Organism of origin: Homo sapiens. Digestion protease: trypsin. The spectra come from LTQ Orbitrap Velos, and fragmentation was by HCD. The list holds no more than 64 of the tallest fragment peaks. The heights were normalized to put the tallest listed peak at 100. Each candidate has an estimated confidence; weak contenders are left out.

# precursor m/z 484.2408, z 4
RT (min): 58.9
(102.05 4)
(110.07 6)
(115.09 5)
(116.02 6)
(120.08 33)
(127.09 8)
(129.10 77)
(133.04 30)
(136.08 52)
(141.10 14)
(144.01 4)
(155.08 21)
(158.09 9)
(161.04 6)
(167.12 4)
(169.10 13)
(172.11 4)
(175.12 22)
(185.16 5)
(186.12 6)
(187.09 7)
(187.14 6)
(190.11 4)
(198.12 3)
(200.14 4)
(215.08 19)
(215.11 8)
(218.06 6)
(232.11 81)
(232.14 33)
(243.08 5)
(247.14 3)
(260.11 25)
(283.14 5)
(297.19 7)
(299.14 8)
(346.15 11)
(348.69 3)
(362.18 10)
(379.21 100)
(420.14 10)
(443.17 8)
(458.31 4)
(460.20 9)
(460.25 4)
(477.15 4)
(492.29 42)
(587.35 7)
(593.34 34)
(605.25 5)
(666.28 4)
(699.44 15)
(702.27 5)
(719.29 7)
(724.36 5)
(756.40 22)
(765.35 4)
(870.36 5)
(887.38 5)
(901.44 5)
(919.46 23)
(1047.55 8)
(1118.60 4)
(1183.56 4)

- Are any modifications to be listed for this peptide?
  Yes. The peptide carries the following: carbamidomethylation on C1 and carbamidomethylation on C3.

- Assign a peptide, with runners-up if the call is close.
  C[+57.0215]VC[+57.0215]GKNPAKYYTLFGR
Conf.: 99%

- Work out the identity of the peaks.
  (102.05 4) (none)
(110.07 6) (none)
(115.09 5) (none)
(116.02 6) (none)
(120.08 33) (immonium F)
(127.09 8) (none)
(129.10 77) (none)
(133.04 30) (a1)
(136.08 52) (immonium Y)
(141.10 14) (internal PA-28)
(144.01 4) (none)
(155.08 21) (none)
(158.09 9) (y1-17)
(161.04 6) (none)
(167.12 4) (none)
(169.10 13) (internal PA)
(172.11 4) (none)
(175.12 22) (y1)
(185.16 5) (none)
(186.12 6) (internal GK)
(187.09 7) (none)
(187.14 6) (none)
(190.11 4) (y3^2)
(198.12 3) (none)
(200.14 4) (internal AK)
(215.08 19) (none)
(215.11 8) (y2-17)
(218.06 6) (internal C[+57.0215]G)
(232.11 81) (a2)
(232.14 33) (y2)
(243.08 5) (none)
(247.14 3) (none)
(260.11 25) (b2)
(283.14 5) (internal NPA)
(297.19 7) (internal PAK)
(299.14 8) (none)
(346.15 11) (internal C[+57.0215]GK)
(348.69 3) (none)
(362.18 10) (y3-17)
(379.21 100) (y3)
(420.14 10) (b3)
(443.17 8) (none)
(458.31 4) (none)
(460.20 9) (internal C[+57.0215]GKN)
(460.25 4) (internal PAKY)
(477.15 4) (b4)
(492.29 42) (y4)
(587.35 7) (none)
(593.34 34) (y5)
(605.25 5) (b5)
(666.28 4) (none)
(699.44 15) (none)
(702.27 5) (b6-17)
(719.29 7) (b6)
(724.36 5) (internal PAKYYT)
(756.40 22) (y6)
(765.35 4) (none)
(870.36 5) (b8-17)
(887.38 5) (b8)
(901.44 5) (none)
(919.46 23) (y7)
(1047.55 8) (y8)
(1118.60 4) (y9)
(1183.56 4) (none)

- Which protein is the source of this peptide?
  Bifunctional glutamate/proline--tRNA ligase (EPRS1, P07814), residues 1495 to 1510.

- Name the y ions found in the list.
  y1, y2, y3, y4, y5, y6, y7, y8 and y9.

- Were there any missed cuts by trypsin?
  2, namely after K5 and K9.

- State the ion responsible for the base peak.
  m/z 379.21 corresponds to y3, i.e. the last 3 residues (FGR), charge 1+.